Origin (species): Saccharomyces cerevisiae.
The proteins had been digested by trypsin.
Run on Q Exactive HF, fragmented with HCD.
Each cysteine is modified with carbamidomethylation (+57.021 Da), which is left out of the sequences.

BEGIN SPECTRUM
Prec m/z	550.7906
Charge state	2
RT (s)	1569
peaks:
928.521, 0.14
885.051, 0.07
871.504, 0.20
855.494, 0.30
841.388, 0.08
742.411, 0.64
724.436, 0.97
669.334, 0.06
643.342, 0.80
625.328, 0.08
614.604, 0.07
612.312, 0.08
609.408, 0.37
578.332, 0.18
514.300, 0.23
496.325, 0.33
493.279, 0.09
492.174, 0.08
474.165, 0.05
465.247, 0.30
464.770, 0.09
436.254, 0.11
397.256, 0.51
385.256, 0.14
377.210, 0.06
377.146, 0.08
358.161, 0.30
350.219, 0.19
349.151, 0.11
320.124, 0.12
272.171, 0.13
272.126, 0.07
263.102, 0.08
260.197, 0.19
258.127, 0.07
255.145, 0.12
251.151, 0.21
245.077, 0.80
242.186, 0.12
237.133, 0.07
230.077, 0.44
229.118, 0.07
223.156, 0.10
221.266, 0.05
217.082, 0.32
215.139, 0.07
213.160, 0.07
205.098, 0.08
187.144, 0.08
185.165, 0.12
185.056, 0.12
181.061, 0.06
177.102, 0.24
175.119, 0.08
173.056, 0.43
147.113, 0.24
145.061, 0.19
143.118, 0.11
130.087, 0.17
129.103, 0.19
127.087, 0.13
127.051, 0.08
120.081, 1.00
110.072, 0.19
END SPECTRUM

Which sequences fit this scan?
DGGFDLVHIK
Estimated confidence: 0.99
Next best: none

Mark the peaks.
110.07: Imm-H, 120.08: Imm-F, 129.10: y_1-H2O, 130.09: y_1-NH3, 145.06: a_2, 147.11: y_1, 173.06: b_2, 177.10: internal GF-CO, 185.17: internal LV-CO, 205.10: internal GF, 213.16: internal LV, 223.16: internal HI-CO, 229.12: internal DL, 230.08: b_3, 237.13: internal VH, 242.19: y_2-H2O, 251.15: internal HI, 260.20: y_2, 263.10: internal FD, 320.12: internal GFD, 349.15: a_4, 350.22: internal LVH, 377.15: b_4, 397.26: y_3, 436.25: y_7^2, 464.77: y_8^2, 465.25: internal DLVH, 474.17: b_5-H2O, 492.17: b_5, 493.28: y_9^2, 496.33: y_4, 609.41: y_5, 724.44: y_6, 841.39: b_8, 871.50: y_7, 928.52: y_8